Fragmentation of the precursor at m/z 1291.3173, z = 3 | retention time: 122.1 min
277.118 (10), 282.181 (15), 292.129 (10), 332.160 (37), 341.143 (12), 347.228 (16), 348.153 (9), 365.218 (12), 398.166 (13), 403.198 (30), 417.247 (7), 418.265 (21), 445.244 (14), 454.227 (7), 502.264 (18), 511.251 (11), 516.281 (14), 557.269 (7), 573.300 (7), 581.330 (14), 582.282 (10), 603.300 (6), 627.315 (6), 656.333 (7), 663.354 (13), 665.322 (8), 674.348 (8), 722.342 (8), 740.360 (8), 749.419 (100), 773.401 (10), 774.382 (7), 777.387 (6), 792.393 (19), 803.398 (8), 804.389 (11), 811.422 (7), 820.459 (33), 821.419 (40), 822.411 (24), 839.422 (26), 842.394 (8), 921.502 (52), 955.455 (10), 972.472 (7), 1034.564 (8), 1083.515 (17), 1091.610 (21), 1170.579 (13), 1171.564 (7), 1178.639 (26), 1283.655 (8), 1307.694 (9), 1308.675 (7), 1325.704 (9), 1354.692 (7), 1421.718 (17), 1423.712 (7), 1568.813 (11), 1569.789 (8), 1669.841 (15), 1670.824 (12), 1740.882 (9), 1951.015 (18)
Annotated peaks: 347.228: y3+, 418.265: y4+, 581.330: y5+, 749.419: y7+, 820.459: y8+, 921.502: y9+, 1091.610: y11+, 1178.639: y12+, 1307.694: y13+, 1421.718: y14+, 1669.841: y16+, 1740.882: y17+, 1951.015: y19+, 398.166: b4+, 511.251: b5+, 582.282: b6+, 740.360: b8+, 839.422: b9+, 1170.579: b12+, 1283.655: b13+, 1354.692: b14+, 665.322: b7-H2O+, 722.342: b8-H2O+, 821.419: b9-H2O+, 277.118: FE internal, 282.181: PLA internal, 292.129: YQ internal, 332.160: PYA internal, 341.143: PNE internal, 348.153: AFE internal, 403.198: APAY internal, 445.244: PYAI internal, 454.227: PNEL internal, 502.264: YQPL internal, 516.281: PYAIA internal, 663.354: PYAIAF internal
Candidates:
1. GPNELATGVPYAIAFEYQPLATFNESGITAPAYAVTK	almost certain
Theoretical neutral mass: 3870.9356 Da | Cleavages seen: 21 of 36 | Observed mass: 3870.930 Da | Stretches of unproven order: G1-E4, T7-G8, P10-A12, F15-Q18, P19-L20, T22-F23, G27-I28, P31-A32, V35-K37

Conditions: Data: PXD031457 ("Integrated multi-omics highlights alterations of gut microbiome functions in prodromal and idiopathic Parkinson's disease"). Multi-omics study (metagenomics, metatranscriptomics, metabolomics and metaproteomics) of fecal microbiomes from people with Parkinson's disease, people with idiopathic REM sleep behaviour disorder (a prodrome of Parkinson's disease) and healthy controls. These runs are label-free metaproteomics of stool samples, aimed at functional differences of the gut microbiome between the groups. Recorded for this sample: organism: human gut metagenome; material: feces. Proteins were cut into peptides with trypsin. Instrument of acquisition: Q Exactive HF.